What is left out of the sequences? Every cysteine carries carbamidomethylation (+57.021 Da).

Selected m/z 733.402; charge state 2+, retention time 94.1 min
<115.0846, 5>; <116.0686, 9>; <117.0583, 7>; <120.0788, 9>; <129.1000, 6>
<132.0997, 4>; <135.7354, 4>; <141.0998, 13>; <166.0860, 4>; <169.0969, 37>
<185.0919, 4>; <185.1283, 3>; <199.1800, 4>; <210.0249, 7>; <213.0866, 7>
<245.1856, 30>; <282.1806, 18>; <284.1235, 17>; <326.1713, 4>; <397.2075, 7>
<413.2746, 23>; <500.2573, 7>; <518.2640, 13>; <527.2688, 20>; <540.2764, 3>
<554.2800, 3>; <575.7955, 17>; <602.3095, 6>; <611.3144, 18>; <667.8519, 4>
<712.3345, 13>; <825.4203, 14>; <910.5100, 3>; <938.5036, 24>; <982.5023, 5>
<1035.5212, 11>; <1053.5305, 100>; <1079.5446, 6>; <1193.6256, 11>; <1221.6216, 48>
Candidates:
#1 AGTNRPDILDPALL (confidence 0.70)
#2 GATNRPDIIDPAIL (confidence 0.30)
The evidence is split between these peptides.
Fragment assignments for the leading candidate:
132.0997 y1
169.0969 internal PA
185.0919 internal PD-CO
185.1283 internal AL
213.0866 internal PD
245.1856 y2
282.1806 internal PAL
284.1235 internal DPA
326.1713 internal PDI
397.2075 internal LDPA
413.2746 y4
500.2573 b5
518.2640 b10-H2O 2+
527.2688 b10 2+
554.2800 internal PDILD
575.7955 b11 2+
602.3095 b12-H2O 2+
611.3144 b12 2+
667.8519 b13 2+
712.3345 b7
825.4203 b8
910.5100 a9
938.5036 b9
1035.5212 b10-H2O
1053.5305 b10
1193.6256 a12
1221.6216 b12

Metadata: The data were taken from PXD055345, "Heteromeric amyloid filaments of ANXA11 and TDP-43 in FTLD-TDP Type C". The origin of the sample is Homo sapiens. Sample details: material: prefrontal cortex, sarkosyl-insoluble filament extract; clinical group: FTLD-TDP type C; extract: sarkosyl-insoluble, chymotrypsin digest; fraction: 2. The peptides result from digestion with chymotrypsin. MS instrument: Q Exactive Plus | fragmentation: HCD.